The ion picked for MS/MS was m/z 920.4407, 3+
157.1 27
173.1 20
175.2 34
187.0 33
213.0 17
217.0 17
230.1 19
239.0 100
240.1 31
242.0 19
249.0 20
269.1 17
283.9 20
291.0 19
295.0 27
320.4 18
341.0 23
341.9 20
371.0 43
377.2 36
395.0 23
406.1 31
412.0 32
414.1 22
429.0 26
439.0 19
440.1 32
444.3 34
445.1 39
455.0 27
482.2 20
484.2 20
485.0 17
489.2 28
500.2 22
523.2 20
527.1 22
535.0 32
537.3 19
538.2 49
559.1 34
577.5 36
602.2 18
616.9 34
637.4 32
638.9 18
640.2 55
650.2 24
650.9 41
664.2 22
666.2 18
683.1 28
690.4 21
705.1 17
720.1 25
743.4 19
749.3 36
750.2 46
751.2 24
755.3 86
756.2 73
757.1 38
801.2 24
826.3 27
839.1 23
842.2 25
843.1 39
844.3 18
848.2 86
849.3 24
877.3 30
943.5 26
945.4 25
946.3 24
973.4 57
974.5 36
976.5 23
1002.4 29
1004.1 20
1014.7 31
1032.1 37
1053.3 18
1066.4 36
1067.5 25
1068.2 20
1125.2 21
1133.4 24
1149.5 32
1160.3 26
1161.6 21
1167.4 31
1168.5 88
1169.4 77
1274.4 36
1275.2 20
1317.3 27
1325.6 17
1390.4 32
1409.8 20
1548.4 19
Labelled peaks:
175.2,y_1
377.2,y_3
269.1,y_4^2+
650.2,y_5
749.3,y_6
848.2,y_7
1066.4,y_9
1167.4,y_10
743.4,y_13^2+
414.1,b_3
527.1,b_4
640.2,b_5
755.3,b_6
842.2,b_7
973.4,b_8
1274.4,b_11
157.1,y_1-H2O
945.4,a_8
1002.4,a_9
849.3,y_7 M+1
974.5,b_8 M+1
1067.5,y_9 M+1
Best match: RQEIIDSMGEN(deam)NGFTSMVVLC(cam)TTR
How sure: 0.50
Other possibilities: RQEIIDSMGENN(deam)GFTSMVVLC(cam)TTR [0.35]; other [0.15]
From protein: Putative major head protein (ORF122, F1D1E5); Residues: 188-211

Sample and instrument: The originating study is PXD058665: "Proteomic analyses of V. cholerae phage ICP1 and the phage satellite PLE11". Organisms in this study: Vibrio cholerae O1 biovar El Tor str. N16961 and Vibrio phage ICP1_2006_E. The sample: strain: ICP1_2006_Dha_E deltaCRISPR deltacas2-3; material: purified ICP1 virions; genotype: PLE-negative host; treatment: infection with ICP1_2006_Dha_E deltaCRISPR deltacas2-3 at MOI 2.5. The digesting enzyme was trypsin. Mass spectrometer Orbitrap Fusion Lumos, fragmentation HCD. Low-resolution MS/MS; allow 0.5 m/z on fragment masses.